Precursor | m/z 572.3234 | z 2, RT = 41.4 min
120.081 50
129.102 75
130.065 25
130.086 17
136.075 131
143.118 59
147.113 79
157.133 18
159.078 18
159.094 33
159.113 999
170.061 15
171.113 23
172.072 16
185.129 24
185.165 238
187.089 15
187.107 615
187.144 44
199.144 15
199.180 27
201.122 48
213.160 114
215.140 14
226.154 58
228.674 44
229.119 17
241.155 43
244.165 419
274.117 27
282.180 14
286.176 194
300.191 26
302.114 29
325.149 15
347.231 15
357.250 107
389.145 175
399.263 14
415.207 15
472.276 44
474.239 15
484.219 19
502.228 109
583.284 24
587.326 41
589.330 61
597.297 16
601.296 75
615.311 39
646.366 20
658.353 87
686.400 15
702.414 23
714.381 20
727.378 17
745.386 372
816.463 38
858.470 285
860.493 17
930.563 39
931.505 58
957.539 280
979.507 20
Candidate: SVVLSWDLPK
Confidence: 0.99
Chemical formula: C54H86N12O15 | Matched intensity: 80% | Bonds covered: 8 of 9 | Stretches of unproven order: S1-V2
Explained peaks: 129.102 y1-H2O, 130.086 y1-NH3, 147.113 y1, 159.094 Imm-W, 159.113 a2, 185.165 internal-VL-CO, 187.107 b2, 199.144 internal-VV, 201.122 internal-LS, 213.160 internal-VL, 226.154 y2-H2O, 229.119 internal-DL, 244.165 y2, 274.117 internal-SW, 282.180 internal-VLS-H2O, 286.176 b3, 300.191 internal-VLS, 302.114 internal-WD, 357.250 y3, 389.145 internal-SWD, 399.263 b4, 472.276 y4, 502.228 internal-LSWD, 658.353 y5, 727.378 y6-H2O, 745.386 y6, 858.470 y7, 957.539 y8

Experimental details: The protease used was trypsin. Spectra were acquired by HCD fragmentation; the instrument was Q Exactive HF.